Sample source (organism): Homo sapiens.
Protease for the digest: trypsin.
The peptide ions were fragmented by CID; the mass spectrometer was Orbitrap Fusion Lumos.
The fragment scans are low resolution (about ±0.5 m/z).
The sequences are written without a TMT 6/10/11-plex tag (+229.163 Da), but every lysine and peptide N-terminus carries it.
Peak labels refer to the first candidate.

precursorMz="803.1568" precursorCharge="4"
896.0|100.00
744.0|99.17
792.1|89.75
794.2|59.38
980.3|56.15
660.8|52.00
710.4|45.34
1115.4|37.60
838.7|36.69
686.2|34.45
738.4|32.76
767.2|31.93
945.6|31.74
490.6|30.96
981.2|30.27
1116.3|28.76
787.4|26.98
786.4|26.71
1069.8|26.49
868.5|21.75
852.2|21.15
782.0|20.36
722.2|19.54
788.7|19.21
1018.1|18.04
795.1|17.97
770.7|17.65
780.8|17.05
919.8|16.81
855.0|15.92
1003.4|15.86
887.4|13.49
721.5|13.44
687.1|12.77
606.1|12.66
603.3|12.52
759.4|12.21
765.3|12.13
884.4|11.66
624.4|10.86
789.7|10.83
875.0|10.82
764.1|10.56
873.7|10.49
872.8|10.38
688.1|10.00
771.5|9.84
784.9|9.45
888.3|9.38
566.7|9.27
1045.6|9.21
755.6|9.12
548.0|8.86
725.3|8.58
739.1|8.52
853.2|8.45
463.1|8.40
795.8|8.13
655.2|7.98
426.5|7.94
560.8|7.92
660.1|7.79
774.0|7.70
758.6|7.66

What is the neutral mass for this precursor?
3208.598 Da [(m/z − 1.00728) × 4].

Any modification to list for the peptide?
No modification to report.

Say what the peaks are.
463.1 = y2 +SK, 560.8 = y8++, 722.2 = y12++, 838.7 = y14++ +SF, 896.0 = y15++ +N, 945.6 = y16++ +V, 1115.4 = y19++ +PQD, 744.0 = y19+++, 624.4 = b3 +HEQ, 852.2 = b5 +ID, 980.3 = b6 +Q, 603.3 = b8++ +PQ, 660.8 = b9++ +D, 710.4 = b10++ +V, 884.4 = b13++ +NSF, 1045.6 = b17++, 853.2 = b5 iso1, 981.2 = b6 iso1

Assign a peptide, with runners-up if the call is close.
HEQIDQPQDVNSFAGGHPGLFQDSK (confidence 99%)

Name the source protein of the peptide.
Aryl hydrocarbon receptor (AHR, P35869), residues 511 to 535.